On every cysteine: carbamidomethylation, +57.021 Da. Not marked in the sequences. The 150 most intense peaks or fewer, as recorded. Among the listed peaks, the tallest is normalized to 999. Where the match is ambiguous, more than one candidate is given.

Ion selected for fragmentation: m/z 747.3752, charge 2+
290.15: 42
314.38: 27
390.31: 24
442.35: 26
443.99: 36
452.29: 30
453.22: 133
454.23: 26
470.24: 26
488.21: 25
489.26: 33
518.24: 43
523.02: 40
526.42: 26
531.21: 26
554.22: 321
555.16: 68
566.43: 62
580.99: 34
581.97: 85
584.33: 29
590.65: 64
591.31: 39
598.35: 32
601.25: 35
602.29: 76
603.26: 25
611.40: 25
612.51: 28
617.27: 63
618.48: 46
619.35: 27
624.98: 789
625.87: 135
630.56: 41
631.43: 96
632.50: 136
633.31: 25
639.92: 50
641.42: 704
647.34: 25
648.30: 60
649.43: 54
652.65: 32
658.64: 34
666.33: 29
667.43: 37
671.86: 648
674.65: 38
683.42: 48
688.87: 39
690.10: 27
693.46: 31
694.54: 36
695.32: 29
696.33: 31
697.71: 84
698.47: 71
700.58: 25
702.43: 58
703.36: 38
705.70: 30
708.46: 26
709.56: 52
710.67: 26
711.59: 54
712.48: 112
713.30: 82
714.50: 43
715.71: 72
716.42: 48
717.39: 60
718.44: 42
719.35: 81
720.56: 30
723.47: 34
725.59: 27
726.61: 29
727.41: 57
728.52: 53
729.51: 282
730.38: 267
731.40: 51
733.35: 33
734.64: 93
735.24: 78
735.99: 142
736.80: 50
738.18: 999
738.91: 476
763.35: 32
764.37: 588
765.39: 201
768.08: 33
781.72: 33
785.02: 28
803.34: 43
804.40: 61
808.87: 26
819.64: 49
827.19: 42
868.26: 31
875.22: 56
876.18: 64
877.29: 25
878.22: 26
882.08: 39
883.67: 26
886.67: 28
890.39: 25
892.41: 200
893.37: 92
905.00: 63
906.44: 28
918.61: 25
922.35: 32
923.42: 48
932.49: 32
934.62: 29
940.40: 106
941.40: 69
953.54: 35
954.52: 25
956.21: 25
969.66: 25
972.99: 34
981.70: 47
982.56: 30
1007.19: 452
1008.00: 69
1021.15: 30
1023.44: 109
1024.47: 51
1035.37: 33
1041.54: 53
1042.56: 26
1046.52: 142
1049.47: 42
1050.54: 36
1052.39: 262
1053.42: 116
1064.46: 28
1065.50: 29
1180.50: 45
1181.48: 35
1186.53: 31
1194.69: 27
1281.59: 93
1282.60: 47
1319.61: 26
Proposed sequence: VLTQCQPITYDR [near certain]
Molecular formula: C64H104N18O21S; Calculated monoisotopic mass: 1492.7344 Da; Error: +1.0 ppm; Backbone bonds with an ion: 10 of 11; Order taken from the database: P7-I8
Peak assignments:
- 738.18: p-H2O++
- 641.42: y10++
- 764.37: y6
- 554.22: y4
- 1052.39: y8
- 765.39: y6 iso1
- 892.41: y7
- 632.50: y10-H2O++
- 453.22: y3
- 1053.42: y8 iso1
- 1023.44: b9-H2O
- 940.40: b8
- 1281.59: y10
- 893.37: y7 iso1
- 581.97: y9-H2O++
- 697.71: y11++
- 602.29: b5
- 941.40: b8 iso1
- 555.16: y4 iso1
- 1041.54: b9
- 923.42: b8-NH3
- 1282.60: y10 iso1
- 1180.50: y9
- 290.15: y2
- 1181.48: y9 iso1
- 1186.53: b10-H2O
- 584.33: b5-H2O
- 1319.61: b11
- 454.23: y3 iso1
- 1042.56: b9 iso1
- 603.26: b5 iso1

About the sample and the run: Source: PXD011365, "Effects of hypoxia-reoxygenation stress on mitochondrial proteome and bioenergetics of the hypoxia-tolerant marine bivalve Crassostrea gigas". Organism: Magallana gigas. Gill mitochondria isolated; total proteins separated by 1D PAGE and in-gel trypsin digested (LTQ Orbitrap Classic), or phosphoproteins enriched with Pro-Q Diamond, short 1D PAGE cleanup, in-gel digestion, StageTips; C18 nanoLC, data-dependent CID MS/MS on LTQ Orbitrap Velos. Conditions of this sample: material: gill mitochondria; extract: phosphoprotein-enriched mitochondrial proteins. The digesting enzyme was trypsin. Fragment masses are of low resolution, good to about 0.5 m/z.